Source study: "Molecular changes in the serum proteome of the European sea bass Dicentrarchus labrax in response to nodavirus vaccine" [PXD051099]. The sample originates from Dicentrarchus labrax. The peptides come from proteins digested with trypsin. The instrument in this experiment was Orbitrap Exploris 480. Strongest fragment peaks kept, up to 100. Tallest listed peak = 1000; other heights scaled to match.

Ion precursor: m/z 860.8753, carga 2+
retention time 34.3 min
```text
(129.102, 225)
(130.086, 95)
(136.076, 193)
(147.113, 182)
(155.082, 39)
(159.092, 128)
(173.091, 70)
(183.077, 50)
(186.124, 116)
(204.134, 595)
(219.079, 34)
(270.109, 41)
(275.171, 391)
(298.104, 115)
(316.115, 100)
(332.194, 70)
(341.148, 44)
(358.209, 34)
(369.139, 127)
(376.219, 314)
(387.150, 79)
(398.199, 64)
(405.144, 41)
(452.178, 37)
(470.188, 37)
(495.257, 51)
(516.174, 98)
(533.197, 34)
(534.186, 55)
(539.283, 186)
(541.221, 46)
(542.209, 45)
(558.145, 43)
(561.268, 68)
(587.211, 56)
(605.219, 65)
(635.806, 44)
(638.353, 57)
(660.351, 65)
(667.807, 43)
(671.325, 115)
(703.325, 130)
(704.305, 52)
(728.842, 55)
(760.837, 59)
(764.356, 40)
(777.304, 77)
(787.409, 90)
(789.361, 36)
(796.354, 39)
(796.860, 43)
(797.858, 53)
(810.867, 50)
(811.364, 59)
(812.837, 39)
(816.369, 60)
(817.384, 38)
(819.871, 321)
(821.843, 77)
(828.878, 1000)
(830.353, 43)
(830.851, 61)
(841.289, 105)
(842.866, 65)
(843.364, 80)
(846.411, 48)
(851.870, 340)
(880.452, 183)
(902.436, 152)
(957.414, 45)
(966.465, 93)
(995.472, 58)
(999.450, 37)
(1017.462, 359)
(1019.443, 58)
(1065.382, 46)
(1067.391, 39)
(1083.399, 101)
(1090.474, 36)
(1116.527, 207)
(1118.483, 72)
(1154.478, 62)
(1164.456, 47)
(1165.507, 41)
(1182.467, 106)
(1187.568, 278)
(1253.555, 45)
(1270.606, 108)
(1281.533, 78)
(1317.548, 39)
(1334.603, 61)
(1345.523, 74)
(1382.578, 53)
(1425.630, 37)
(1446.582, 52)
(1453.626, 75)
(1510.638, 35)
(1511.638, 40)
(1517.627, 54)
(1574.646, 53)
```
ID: EADAM[Oxidation]AVDGGQVYTAGK + a sodium ion in place of a proton (+21.982 Da) (site open)
Assignment confidence: probable, 90%
Runners-up: none in contention
Ion assignments:
129.102 y1-H2O+
130.086 y1-NH3+
136.076 imm(Y)
147.113 y1+
173.091 a2+
183.077 b2-H2O+
186.124 y2-H2O+
204.134 y2+
219.079 internal-AM[Oxidation]
275.171 y3+
298.104 b3-H2O+
316.115 b3+
358.209 y4-H2O+
369.139 b4-H2O+
376.219 y4+
387.150 b4+
405.144 internal-ADAM[Oxidation]
470.188 b5-CH4SO+
516.174 b5-H2O+
534.186 b5+
539.283 y5+
587.211 b6-H2O+
605.219 b6+
635.806 y13-CH4SO++
638.353 y6+
667.807 y13++
671.325 y14-CH4SO++
703.325 y14++
728.842 y15-CH4SO++
760.837 y15++
764.356 y16-CH4SO++
777.304 b8-CH4SO+
796.354 y16++
796.860 y16++ iso1
828.878 precursor-CH4SO++
851.870 precursor-H2O++
880.452 y9+
999.450 y10-H2O+
1017.462 y10+
1065.382 b11-H2O+
1083.399 b11+
1116.527 y11+
1154.478 a12+
1164.456 b12-H2O+
1182.467 b12+
1187.568 y12+
1270.606 y13-CH4SO+
1281.533 b13-CH4SO+
1317.548 a13+
1334.603 y13+
1345.523 b13+
1382.578 b14-CH4SO+
1446.582 b14+
1453.626 b15-CH4SO+
1510.638 b16-CH4SO+
1511.638 b16-CH4SO+ iso1
1517.627 b15+
1574.646 b16+